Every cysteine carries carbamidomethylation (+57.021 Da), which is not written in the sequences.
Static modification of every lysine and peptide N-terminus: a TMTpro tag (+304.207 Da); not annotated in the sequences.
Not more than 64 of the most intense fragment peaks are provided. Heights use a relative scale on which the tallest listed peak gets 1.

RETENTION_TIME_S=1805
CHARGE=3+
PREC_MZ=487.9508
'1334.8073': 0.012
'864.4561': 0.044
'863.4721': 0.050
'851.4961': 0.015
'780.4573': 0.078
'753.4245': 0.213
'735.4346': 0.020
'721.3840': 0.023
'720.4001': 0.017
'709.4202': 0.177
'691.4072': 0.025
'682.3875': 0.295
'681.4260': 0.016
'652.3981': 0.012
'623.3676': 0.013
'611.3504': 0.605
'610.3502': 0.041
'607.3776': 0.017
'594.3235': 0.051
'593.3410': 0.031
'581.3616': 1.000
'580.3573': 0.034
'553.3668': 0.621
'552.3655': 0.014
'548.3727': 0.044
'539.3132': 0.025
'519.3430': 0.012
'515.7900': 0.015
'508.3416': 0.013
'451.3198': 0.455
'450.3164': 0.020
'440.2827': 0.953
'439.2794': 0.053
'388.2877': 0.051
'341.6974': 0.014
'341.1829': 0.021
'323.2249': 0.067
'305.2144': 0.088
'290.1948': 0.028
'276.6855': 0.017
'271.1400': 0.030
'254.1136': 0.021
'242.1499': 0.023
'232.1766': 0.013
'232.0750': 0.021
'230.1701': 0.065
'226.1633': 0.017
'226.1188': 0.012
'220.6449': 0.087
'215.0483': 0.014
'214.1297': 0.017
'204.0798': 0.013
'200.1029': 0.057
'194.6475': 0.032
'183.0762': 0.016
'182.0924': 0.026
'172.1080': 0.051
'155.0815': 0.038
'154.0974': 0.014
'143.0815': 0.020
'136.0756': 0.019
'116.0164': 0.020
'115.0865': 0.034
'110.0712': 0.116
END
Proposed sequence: YIQAACK
Estimated probability: 0.98
PTMs: only the fixed ones | Formula: C53[13C]14H110N12[15N]4O17S | Mass error: -0.1 ppm | Bond coverage: 5 of 6 | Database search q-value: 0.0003 | Protein match: Clathrin heavy chain 1 (Cltc, P11442) | Protein positions: 731-737 | Organism: Rattus norvegicus
Annotation: internal AA-CO at 115.0865, imm Y at 136.0756, internal AA at 143.0815, internal QA-CO at 172.1080, internal QA at 200.1029, internal AC-CO at 204.0798, y1++ at 226.1633, internal AC at 232.0750, internal IQ at 242.1499, internal QAA at 271.1400, intact tag at 305.2144, y3++ at 341.6974, a1 at 440.2827, y1 at 451.3198, a2 at 553.3668, b2 at 581.3616, y2-H2O at 593.3410, y2-NH3 at 594.3235, y2 at 611.3504, a3 at 681.4260, y3 at 682.3875, b3-H2O at 691.4072, b3 at 709.4202, y4 at 753.4245, b4 at 780.4573, b5 at 851.4961, y5-NH3 at 864.4561

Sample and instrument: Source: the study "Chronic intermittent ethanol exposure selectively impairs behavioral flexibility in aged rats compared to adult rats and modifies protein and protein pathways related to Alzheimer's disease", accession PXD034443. Sampled organism(s): Rattus norvegicus. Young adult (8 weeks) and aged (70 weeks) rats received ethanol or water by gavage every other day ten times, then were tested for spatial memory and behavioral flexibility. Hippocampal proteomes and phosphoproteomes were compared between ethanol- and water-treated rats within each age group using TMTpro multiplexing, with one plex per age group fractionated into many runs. Proteins were cut into peptides with trypsin. Instrument of acquisition: Q Exactive HF.